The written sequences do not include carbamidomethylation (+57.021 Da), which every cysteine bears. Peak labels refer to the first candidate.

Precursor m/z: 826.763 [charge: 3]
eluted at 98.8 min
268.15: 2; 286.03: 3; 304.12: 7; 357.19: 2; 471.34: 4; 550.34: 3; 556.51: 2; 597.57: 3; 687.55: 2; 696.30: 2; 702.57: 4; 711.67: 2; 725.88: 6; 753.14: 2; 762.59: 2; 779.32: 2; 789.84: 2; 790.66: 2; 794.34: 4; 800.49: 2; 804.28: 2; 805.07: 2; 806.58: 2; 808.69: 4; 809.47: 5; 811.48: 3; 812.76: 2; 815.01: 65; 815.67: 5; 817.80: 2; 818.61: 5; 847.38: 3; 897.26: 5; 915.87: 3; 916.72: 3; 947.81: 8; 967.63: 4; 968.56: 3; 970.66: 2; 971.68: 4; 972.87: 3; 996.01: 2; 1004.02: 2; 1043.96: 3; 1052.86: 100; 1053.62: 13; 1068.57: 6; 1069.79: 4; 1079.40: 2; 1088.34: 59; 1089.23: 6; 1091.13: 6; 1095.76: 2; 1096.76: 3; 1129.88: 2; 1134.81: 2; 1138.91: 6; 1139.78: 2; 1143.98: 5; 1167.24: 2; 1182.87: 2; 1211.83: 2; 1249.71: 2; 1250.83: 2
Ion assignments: 471.34 is y4, 687.55 is y6, 800.49 is y7, 1249.71 is y11, 1004.02 is y18²⁺, 1052.86 is y19²⁺, 1088.34 is y20²⁺, 304.12 is b2, 357.19 is b3-H2O
Top candidate: W(ox)TAPLTVDETVYAQSLTDKPVK [strong]
Mods: oxidation on W1
Monoisotopic mass: 2477.2690 Da
Share of listed intensity explained: 42%
Protein: 5-methyltetrahydropteroyltriglutamate--homocysteine methyltransferase (metE, A6QE38)
Protein's organism: Staphylococcus aureus
Precursor neutral mass: 2477.267 Da

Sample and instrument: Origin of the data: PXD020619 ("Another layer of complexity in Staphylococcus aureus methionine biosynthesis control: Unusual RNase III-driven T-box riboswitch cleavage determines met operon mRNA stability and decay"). Sample species: Staphylococcus aureus subsp. aureus str. Newman. Sample details: strain: Newman; material: cells; medium: chemically defined medium without methionine; treatment: methionine addition after methionine deprivation; dose: 10 mM methionine; time: 60 min after methionine addition; method: Orbitrap Elite, label-free. The digestion used trypsin. The method of fragmentation was CID. Low-resolution MS/MS; allow 0.5 m/z on fragment masses.